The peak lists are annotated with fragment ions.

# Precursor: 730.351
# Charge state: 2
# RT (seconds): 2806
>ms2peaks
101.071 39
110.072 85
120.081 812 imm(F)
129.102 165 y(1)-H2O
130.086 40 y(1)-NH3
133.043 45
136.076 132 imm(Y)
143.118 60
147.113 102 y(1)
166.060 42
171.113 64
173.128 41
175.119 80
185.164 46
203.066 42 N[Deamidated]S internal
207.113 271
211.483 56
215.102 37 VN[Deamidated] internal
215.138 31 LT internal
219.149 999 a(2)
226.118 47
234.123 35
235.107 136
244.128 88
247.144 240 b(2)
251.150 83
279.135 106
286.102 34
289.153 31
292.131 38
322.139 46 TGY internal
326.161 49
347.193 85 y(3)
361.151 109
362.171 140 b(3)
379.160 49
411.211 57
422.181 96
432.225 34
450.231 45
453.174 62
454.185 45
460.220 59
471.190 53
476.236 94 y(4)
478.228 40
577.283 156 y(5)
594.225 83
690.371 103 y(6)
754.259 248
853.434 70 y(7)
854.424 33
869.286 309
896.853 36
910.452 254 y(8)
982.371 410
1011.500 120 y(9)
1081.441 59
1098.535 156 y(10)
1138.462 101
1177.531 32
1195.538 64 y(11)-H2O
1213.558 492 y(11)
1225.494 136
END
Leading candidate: FVN[Deamidated]STGYLTEAEK
Match probability: 0.99
Chemical formula: C65H98N14O24 | Theoretical neutral mass: 1458.6878 Da | Explained intensity: 55% | Backbone bonds with an ion: 10 of 12

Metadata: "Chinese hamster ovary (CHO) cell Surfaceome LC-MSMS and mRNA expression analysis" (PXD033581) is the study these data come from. Species sampled: Cricetulus griseus. Cleavage enzyme: trypsin. The mass spectrometer was Q Exactive HF-X.